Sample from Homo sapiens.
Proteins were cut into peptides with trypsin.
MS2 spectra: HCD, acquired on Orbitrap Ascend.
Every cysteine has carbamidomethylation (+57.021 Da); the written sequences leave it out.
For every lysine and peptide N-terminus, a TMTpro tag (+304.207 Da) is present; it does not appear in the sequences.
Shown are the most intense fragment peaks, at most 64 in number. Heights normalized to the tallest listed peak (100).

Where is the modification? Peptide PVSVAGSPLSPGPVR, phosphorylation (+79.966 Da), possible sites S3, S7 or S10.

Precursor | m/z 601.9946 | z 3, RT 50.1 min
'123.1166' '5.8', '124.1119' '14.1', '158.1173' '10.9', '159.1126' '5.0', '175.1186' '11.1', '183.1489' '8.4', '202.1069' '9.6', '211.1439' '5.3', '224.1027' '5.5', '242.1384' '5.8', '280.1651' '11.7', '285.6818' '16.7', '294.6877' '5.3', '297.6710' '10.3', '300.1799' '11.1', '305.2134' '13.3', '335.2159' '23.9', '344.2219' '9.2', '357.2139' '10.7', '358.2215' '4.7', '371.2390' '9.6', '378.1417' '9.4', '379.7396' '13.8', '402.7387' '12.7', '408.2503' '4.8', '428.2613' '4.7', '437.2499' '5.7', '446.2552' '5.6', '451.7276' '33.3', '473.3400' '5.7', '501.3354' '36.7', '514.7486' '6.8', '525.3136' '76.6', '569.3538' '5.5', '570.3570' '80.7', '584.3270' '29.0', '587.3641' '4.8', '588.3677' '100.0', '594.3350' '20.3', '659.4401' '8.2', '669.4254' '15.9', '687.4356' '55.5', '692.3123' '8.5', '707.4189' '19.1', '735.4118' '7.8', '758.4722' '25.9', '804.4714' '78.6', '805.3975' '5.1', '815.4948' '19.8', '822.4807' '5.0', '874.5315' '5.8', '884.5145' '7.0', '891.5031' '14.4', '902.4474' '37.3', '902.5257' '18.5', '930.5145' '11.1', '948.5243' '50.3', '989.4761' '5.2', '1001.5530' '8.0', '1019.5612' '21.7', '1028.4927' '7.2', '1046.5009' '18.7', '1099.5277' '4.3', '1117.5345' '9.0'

The site is S10, that is, PVSVAGSPLS(ph)PGPVR. The ion evidence from y8++ at 451.7276, y8 at 902.4474 and b7 at 902.5257 matches a modified S10 and not a modification on S7. The modification must be on S10, not on S3, to fit b3 at 588.3677, b4 at 687.4356 and y8 at 902.4474.

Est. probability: 99%
Interpreted peaks: y1 (175.1186), PL-CO internal (183.1489), PL internal (211.1439), y6-H3PO4++ (297.6710), tag ion (305.2134), VSVA internal (357.2139), y3 (371.2390), PLS(ph) internal (378.1417), y8-H3PO4++ (402.7387), y4 (428.2613), y9-H3PO4++ (446.2552), y8++ (451.7276), a2 (473.3400), b2 (501.3354), y10-H2O++ (514.7486), y5 (525.3136), b3-H2O (570.3570), b3 (588.3677), y6-H3PO4 (594.3350), a4 (659.4401), b4-H2O (669.4254), b4 (687.4356), y6 (692.3123), y7-H3PO4 (707.4189), b5 (758.4722), y8-H3PO4 (804.4714), y7 (805.3975), b6 (815.4948), a7 (874.5315), b7-H2O (884.5145), y9-H3PO4 (891.5031), y8 (902.4474), b7 (902.5257), y10-H3PO4 (948.5243), y9 (989.4761), y11-H3PO4 (1019.5612), y10-H2O (1028.4927), y10 (1046.5009), y11-H2O (1099.5277), y11 (1117.5345)